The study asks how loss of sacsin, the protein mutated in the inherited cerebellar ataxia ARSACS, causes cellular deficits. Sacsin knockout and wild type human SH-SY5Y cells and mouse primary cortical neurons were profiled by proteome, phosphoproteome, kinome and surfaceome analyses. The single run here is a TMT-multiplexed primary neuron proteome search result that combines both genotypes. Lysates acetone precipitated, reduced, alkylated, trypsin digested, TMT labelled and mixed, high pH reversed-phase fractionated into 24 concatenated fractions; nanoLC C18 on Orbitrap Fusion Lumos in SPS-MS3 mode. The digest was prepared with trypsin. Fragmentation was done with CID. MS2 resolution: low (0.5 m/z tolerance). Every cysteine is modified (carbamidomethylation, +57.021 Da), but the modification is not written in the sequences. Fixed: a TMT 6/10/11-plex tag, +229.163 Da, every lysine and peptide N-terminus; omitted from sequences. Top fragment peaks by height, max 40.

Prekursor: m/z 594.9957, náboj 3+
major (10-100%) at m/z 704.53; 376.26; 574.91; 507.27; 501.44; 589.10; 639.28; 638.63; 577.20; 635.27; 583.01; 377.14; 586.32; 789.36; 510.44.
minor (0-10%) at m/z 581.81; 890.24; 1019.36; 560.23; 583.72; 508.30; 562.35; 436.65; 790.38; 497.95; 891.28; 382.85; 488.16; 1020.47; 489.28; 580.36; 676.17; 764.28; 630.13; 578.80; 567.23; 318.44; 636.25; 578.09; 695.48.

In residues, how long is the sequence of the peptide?
Number of residues: 11.

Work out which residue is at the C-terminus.
The residue is lysine (K).

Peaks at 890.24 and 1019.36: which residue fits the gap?
Here the gap is 129.12, a match for glutamate (E) with its residue mass of 129.04.

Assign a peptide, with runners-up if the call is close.
1. FDLALTEEQMK (near certain, 99%)

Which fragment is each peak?
y1 +K at 376.26, y2 +M at 507.27, y3 +Q at 635.27, y4 +E at 764.28, y4^2+ at 382.85, y6^2+ +TE at 497.95, b4 at 676.17, b5 +L at 789.36, b6 +T at 890.24, b7 +E at 1019.36, b7^2+ at 510.44, b8^2+ +E at 574.91, b9^2+ +Q at 639.28, b10^2+ +M at 704.53, b6-H2O^2+ at 436.65, b7-H2O^2+ at 501.44, a3 at 577.20, precursor-H2O^3+ at 589.10, y2 isotope at 508.30, y3 isotope at 636.25, b5 isotope at 790.38, b6 isotope at 891.28, b7 isotope at 1020.47

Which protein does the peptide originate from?
Large ribosomal subunit protein bL19m (Mrpl19, Q9D338), residues 245 to 255.

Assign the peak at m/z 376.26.
Ion: y1. m/z: 376.26. Corresponds to the last residue (K), charge 1+.